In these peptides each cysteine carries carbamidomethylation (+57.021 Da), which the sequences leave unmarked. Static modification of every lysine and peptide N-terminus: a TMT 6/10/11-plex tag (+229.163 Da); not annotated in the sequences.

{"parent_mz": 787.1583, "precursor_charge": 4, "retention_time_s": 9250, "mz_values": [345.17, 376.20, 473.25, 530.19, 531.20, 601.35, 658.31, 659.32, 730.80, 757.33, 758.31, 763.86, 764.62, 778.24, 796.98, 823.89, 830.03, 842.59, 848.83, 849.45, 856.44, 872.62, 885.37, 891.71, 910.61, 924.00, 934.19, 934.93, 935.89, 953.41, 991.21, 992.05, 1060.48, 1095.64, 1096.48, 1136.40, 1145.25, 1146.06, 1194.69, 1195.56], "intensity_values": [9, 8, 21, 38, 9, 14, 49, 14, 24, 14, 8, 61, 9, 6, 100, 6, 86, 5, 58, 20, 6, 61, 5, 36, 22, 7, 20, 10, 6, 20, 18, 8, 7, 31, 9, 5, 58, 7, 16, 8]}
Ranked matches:
1. VSDSISAQYPVVDHEFDAVVVGAGGAGLR selected as M+1, 0.85
Molecular formula: C136[13C]4H219N36[15N]O45; Source protein: Succinate dehydrogenase [ubiquinone] flavoprotein subunit, mitochondrial (SDHA, P31040)
Assignments: 345.17 = y3, 473.25 = y5, 530.19 = y6, 601.35 = y7, 658.31 = y8, 757.33 = y9, 856.44 = y10, 778.24 = y16^2+, 885.37 = y18^2+, 934.93 = y19^2+, 910.61 = y27^3+, 1060.48 = b17^2+, 1095.64 = b18^2+, 1145.25 = b19^2+, 1194.69 = b20^2+, 659.32 = y8 isotope, 758.31 = y9 isotope

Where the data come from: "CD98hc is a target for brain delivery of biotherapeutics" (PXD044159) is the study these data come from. Material from Homo sapiens was analysed. Proteolytic enzyme: trypsin. Note that the data were acquired on Orbitrap Fusion with CID fragmentation. The fragment scans are low resolution (about ±0.5 m/z).